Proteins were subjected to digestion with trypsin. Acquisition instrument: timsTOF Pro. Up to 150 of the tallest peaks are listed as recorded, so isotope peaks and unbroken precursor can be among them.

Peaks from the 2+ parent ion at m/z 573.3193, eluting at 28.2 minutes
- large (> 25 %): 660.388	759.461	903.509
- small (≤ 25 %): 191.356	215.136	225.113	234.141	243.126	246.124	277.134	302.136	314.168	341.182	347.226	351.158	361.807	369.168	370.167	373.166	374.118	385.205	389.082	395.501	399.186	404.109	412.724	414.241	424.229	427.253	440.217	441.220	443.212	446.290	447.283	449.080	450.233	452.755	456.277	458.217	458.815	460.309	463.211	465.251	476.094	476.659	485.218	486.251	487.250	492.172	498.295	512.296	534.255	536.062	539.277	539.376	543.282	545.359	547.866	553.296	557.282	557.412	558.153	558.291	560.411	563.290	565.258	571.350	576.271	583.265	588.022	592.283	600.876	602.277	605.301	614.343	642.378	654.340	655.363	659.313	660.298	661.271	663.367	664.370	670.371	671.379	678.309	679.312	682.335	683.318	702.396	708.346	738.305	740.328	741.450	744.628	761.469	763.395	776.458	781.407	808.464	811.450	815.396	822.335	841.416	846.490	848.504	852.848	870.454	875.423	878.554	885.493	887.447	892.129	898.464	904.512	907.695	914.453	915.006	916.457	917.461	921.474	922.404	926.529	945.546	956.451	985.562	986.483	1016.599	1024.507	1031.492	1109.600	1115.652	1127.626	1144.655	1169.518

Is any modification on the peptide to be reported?
Negative.

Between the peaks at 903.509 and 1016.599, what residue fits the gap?
The match is leucine or isoleucine (L/I): gap 113.090, residue mass 113.084.

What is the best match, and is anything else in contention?
ELGSVDVVLSK (very strong, 99%)

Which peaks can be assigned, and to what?
903.51 y9; 660.39 y6; 759.46 y7; 904.51 y9 13C; 846.49 y8; 682.34 b7-H2O; 369.17 b4-H2O; 446.29 y4; 781.41 b8-H2O; 347.23 y3; 545.36 y5; 583.27 b6-H2O; 486.25 b5; 234.14 y2; 642.38 y6-H2O; 427.25 internal DVVL; 314.17 internal VDV; 215.14 a2; 1016.60 y10; 885.49 y9-H2O; 741.45 y7-H2O; 487.25 b5 13C